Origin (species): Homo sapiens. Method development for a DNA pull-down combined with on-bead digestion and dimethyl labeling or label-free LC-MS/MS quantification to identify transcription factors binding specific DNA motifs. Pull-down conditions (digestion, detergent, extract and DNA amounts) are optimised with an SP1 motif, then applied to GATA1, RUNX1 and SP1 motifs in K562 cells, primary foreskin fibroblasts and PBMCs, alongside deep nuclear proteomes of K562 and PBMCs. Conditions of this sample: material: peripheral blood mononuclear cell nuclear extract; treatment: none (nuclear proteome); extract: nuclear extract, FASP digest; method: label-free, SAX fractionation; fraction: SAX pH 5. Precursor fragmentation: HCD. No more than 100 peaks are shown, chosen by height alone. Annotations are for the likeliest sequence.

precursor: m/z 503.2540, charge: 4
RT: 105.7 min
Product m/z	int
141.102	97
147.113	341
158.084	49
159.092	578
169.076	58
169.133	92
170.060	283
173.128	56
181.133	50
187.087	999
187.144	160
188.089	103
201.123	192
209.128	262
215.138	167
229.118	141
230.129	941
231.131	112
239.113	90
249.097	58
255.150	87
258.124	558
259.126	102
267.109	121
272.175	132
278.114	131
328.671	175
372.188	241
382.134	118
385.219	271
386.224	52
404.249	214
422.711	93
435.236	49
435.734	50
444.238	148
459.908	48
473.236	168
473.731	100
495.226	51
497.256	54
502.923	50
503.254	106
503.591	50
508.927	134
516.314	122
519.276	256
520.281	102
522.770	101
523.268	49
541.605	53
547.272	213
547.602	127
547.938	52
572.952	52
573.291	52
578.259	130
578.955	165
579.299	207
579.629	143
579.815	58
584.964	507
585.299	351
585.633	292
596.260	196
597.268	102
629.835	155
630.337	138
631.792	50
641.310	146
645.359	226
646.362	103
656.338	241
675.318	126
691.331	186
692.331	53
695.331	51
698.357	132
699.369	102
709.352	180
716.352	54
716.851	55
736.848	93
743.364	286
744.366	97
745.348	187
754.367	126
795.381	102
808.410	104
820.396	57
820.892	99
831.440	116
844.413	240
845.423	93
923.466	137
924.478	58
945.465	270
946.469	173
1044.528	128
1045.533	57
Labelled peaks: y1 = 147.113 | immonium W = 159.092 | int(VT-CO) = 173.128 | int(TL-CO) = 187.144 | int(VT) = 201.123 | int(TL) = 215.138 | int(LD) = 229.118 | a2 = 230.129 | a2 isotope = 231.131 | int(HT) = 239.113 | int(EH-H2O) = 249.097 | b2 = 258.124 | b2 isotope = 259.126 | int(EH) = 267.109 | y6++ = 328.671 | y7++ = 372.188 | int(DEH) = 382.134 | y4 = 404.249 | y8++ = 422.711 | y9++ = 473.236 | prec++++ = 503.254 | y14+++ = 508.927 | y5 = 519.276 | y5 isotope = 520.281 | y10++ = 522.770 | y10++ isotope = 523.268 | y15+++ = 547.272 | y15+++ isotope = 547.602 | y15+++ 2nd isotope = 547.938 | y16+++ = 584.964 | y16+++ isotope = 585.299 | y16+++ 2nd isotope = 585.633 | y12++ = 629.835 | y12++ isotope = 630.337 | y6 = 656.338 | y13++ = 698.357 | y7 = 743.364 | y7 isotope = 744.366 | y14-NH3++ = 754.367 | y15++ = 820.396 | y15++ isotope = 820.892 | y8 = 844.413 | y8 isotope = 845.423 | y9 = 945.465 | y9 isotope = 946.469 | y10 = 1044.528 | y10 isotope = 1045.533
Top candidate: AWLDEHTLVTTSHDASVK (prob. 99%)
Modified residues: none
Theoretical neutral mass: 2008.9854 Da
Precursor mass error: +0.7 ppm
Matched intensity: 58%
Backbone bonds with an ion: 13 of 17
Organism: Homo sapiens
Residues the ladder does not order: A1-W2, T7-L8, A15-V17